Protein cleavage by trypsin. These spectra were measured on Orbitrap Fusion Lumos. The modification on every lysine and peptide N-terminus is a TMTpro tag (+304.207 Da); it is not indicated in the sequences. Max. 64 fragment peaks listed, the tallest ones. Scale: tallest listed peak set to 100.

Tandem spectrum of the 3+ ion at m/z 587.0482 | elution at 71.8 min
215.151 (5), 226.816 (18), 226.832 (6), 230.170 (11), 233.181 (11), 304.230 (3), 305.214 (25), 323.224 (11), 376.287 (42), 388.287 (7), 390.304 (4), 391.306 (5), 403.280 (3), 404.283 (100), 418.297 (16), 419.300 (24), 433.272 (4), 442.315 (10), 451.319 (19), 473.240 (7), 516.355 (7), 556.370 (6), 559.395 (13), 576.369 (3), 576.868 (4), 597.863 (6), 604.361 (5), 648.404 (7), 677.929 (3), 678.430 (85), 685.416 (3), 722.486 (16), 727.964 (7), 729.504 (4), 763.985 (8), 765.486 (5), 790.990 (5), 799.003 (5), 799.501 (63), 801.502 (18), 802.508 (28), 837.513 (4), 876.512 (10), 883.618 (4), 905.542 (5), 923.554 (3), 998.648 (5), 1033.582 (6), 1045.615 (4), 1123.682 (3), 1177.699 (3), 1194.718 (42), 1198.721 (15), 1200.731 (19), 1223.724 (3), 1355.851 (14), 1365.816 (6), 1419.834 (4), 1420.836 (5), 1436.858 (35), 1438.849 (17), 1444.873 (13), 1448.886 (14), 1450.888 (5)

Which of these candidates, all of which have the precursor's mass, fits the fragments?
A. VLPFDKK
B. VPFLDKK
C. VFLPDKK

The answer is B.

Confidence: high
Marked peaks:
305.21	cleaved tag
376.29	a1
404.28	b1
442.32	y2 2+
451.32	y1
473.24	int(PFLD)
556.37	y4 2+
648.40	b3
678.43	y6 2+
876.51	b5
883.62	y2
905.54	int(PFLDK)
998.65	y3
1355.85	y6